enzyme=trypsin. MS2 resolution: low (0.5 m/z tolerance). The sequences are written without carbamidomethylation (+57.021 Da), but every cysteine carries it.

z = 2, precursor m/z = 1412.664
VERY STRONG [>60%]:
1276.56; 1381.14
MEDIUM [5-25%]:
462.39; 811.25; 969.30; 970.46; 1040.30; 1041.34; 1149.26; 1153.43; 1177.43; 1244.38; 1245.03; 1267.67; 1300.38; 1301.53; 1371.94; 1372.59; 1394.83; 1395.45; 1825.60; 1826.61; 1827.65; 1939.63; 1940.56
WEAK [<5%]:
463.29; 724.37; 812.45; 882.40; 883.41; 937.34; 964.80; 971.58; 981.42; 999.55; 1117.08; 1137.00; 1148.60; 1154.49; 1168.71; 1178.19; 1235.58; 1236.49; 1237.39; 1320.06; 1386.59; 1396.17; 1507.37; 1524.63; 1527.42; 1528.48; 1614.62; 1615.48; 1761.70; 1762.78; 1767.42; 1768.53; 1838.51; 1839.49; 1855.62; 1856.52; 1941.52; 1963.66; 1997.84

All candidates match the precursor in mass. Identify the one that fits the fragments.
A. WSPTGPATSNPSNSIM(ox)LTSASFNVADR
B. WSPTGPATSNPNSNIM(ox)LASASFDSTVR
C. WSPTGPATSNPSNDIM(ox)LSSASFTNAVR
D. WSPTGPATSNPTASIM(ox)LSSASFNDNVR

Answer B: WSPTGPATSNPNSNIM(ox)LASASFDSTVR. Matched b and y ions stand at 9 for A, 19 for B, 9 for C and 9 for D.

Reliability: 99%
Assignments:
mz,ion
811.25,y7
812.45,y7 13C
882.40,y8
883.41,y8 13C
969.30,y9
981.42,b10-H2O
1040.30,y10
1041.34,y10 13C
1148.60,y22(2+)
1153.43,y11
1154.49,y11 13C
1177.43,y23(2+)
1276.56,y25(2+)
1300.38,y12
1395.45,y13-H2O
1524.63,b15
1527.42,y14
1614.62,y15
1825.60,y17
1855.62,b18
1939.63,y18
1940.56,y18 13C